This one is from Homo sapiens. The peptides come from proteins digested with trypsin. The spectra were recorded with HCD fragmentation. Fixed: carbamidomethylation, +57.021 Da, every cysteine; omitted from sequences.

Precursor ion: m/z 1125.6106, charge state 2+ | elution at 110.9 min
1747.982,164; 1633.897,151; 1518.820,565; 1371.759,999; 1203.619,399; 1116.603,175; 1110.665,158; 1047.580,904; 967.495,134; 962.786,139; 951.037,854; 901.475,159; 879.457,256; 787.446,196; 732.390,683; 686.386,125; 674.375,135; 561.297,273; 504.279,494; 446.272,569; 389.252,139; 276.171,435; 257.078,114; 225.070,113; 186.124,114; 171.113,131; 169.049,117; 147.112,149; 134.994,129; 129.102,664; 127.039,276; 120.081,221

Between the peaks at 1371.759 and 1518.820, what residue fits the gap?
The peaks are 147.061 apart, matching phenylalanine (F) with residue mass 147.068.

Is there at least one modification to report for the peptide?
No, none.

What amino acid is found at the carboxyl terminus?
Lysine [K].

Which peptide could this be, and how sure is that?
FKLDLDFPNLPYLLDGKNK (prob. 99%)

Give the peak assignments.
imm F 120.081
y1-H2O 129.102
y1 147.112
int GK 186.124
b2 276.171
b3 389.252
y4 446.272
b4 504.279
y5 561.297
y6 674.375
y12(2+) 686.386
b6 732.390
b7 879.457
y9 1047.580
parent-H2O(2+) 1116.603
y12 1371.759
y13 1518.820